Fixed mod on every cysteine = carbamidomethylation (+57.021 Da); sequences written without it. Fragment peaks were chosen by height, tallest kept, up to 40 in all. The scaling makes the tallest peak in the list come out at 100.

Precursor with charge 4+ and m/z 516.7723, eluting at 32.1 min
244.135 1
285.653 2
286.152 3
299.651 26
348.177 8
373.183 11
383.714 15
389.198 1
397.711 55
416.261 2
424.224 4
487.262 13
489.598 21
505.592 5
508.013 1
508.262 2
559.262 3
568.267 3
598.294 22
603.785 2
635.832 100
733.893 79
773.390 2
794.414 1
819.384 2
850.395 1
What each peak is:
- y11^2, 635.832
- y11^3, 424.224
- y13^2 +PV, 733.893
- y13^3, 489.598
- b2 +RE, 286.152
- b3 +S, 373.183
- b5 +PQ, 598.294
- b5^2, 299.651
- b6^2 +P, 348.177
- b7 +V, 794.414
- b7^2, 397.711
- b7-17^2, 389.198
Peptide: RESPQPVPTLNDQMARPK - fairly high
Molecular formula: C87H146N28O28S
Calculated monoisotopic mass: 2063.0582 Da
Mass error: +0.9 ppm
Matched intensity: 86%
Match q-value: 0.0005

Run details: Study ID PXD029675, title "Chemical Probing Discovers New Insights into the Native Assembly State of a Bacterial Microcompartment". This sample is of Salmonella enterica subsp. enterica serovar Typhimurium str. LT2 origin. Conditions of this sample: strain: LT2; treatment: DSSO cross-linker. Protease for the digest: trypsin. Peptides were fragmented with CID and the spectra were recorded on Orbitrap Fusion Lumos.